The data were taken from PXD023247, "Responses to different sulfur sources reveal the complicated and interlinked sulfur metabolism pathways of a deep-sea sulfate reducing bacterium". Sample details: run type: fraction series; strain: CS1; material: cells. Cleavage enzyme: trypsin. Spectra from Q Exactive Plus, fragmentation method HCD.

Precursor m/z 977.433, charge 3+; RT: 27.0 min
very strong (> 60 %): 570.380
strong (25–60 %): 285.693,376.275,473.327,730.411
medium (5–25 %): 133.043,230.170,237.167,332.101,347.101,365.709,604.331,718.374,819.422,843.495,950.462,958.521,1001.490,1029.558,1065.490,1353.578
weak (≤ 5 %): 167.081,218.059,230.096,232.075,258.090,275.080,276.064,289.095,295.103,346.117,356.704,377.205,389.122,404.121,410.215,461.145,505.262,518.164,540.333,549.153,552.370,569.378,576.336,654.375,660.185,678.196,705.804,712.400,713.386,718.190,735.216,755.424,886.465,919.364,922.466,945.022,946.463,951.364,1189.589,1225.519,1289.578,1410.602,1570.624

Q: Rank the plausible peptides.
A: [TMT6plex]-M[Oxidation]QVNTMDC[Carbamidomethyl]QGC[Carbamidomethyl]GNC[Carbamidomethyl]ADIC[Carbamidomethyl]PPK[TMT6plex]
ID confidence: very strong
Runners-up: none in contention

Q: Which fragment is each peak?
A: 376.275 -> y1, 473.327 -> y2, 237.167 -> y2^2, 570.380 -> y3, 285.693 -> y3^2, 730.411 -> y4, 365.709 -> y4^2, 843.495 -> y5, 958.521 -> y6, 1029.558 -> y7, 1189.589 -> y8, 377.205 -> b1, 505.262 -> b2, 604.331 -> b3, 718.374 -> b4, 819.422 -> b5, 950.462 -> b6, 1065.490 -> b7, 1225.519 -> b8, 1353.578 -> b9, 1410.602 -> b10, 1570.624 -> b11, 552.370 -> y3-H2O, 712.400 -> y4-H2O, 713.386 -> y4-NH3, 540.333 -> b3-CH4SO, 654.375 -> b4-CH4SO, 755.424 -> b5-CH4SO, 886.465 -> b6-CH4SO, 1001.490 -> b7-CH4SO, 1289.578 -> b9-CH4SO, 576.336 -> a3, 922.466 -> a6, 218.059 -> internal GC[Carbamidomethyl], 230.096 -> internal C[Carbamidomethyl]P-CO, 232.075 -> internal C[Carbamidomethyl]A, 258.090 -> internal C[Carbamidomethyl]P, 275.080 -> internal NC[Carbamidomethyl], 276.064 -> internal DC[Carbamidomethyl], 289.095 -> internal C[Carbamidomethyl]Q, 332.101 -> internal C[Carbamidomethyl]GN, 346.117 -> internal C[Carbamidomethyl]QG, 347.101 -> internal C[Carbamidomethyl]AD, 389.122 -> internal GC[Carbamidomethyl]GN, 404.121 -> internal DC[Carbamidomethyl]Q, 461.145 -> internal DC[Carbamidomethyl]QG, 133.043 -> imm. C(cam), 230.170 -> whole tag

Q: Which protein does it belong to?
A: Pyruvate:ferredoxin oxidoreductase (nifJ, A0ABX6NC80), residues 735 to 755.

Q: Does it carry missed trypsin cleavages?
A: Zero.

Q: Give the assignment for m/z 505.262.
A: m/z 505.262, ion b2, the first 2 residues (MQ), charge 1+.